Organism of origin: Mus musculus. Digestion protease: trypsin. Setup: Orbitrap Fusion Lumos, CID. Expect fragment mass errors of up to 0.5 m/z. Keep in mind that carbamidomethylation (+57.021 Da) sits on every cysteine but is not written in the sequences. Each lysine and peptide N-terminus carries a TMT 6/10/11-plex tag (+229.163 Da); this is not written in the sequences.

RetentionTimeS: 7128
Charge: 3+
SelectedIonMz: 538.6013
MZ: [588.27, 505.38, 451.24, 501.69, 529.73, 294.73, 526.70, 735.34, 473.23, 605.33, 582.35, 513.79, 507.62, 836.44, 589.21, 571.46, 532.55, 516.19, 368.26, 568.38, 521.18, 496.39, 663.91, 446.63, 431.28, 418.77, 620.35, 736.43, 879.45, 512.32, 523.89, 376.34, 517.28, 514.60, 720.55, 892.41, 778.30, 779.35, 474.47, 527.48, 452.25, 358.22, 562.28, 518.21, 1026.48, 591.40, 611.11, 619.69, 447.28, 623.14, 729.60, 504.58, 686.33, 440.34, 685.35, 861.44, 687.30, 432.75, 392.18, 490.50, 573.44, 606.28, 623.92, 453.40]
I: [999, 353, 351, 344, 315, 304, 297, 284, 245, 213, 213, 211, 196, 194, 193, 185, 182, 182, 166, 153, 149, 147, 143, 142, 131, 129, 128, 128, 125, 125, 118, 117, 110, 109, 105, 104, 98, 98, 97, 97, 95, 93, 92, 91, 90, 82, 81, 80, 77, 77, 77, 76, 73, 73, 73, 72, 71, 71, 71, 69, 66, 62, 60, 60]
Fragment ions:
294.73: y(4)++ or b(3)++
358.22: b(1)+
368.26: y(5)++
418.77: y(6)++
431.28: b(5)-H2O++
440.34: b(5)++
451.24: y(3)+
452.25: y(3)+ isotope
473.23: b(2)+
513.79: y(7)++ or b(6)++
532.55: prec-H2O+++
571.46: y(8)++
573.44: b(7)-H2O++
582.35: b(7)++
588.27: y(4)+ or b(3)+
663.91: b(8)++
720.55: b(9)++
735.34: y(5)+
736.43: y(5)+ isotope
778.30: b(4)+
836.44: y(6)+
861.44: b(5)-H2O+
879.45: b(5)+
1026.48: y(7)+ or b(6)+
Ranking:
1) QDDW(kyn)TFHYLR 0.85
Mods: oxidation to kynurenine on W4
Formula: C71[13C]4H105N18[15N]O21
Calculated monoisotopic mass: 1612.7837 Da
Intensity explained: 48%
Measured neutral mass: 1612.782 Da
Order taken from the database: D3-W4, F6-H7